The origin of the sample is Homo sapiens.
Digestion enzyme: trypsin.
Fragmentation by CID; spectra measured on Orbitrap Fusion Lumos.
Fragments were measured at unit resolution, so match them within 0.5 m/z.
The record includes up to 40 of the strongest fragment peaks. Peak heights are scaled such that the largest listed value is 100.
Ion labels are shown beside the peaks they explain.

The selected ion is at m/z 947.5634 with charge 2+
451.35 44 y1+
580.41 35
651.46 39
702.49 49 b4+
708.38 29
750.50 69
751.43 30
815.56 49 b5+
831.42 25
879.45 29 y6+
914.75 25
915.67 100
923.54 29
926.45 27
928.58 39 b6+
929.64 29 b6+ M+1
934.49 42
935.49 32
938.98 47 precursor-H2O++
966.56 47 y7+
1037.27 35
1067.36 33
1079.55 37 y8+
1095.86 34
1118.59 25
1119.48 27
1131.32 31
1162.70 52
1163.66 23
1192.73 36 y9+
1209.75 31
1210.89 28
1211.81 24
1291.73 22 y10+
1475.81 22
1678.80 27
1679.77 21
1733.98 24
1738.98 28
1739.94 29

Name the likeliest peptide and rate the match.
(+304.21)-ANLVLLSGANEGK(+304.21)
Reliability: confident

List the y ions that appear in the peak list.
y1, y6, y7, y8, y9 and y10.

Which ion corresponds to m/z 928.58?
The ion at m/z 928.58 is b6+, corresponding to the first 6 residues (ANLVLL), charge 1+.

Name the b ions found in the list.
b4, b5 and b6.

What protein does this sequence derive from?
Nardilysin (NRDC, O43847), residues 607 to 619.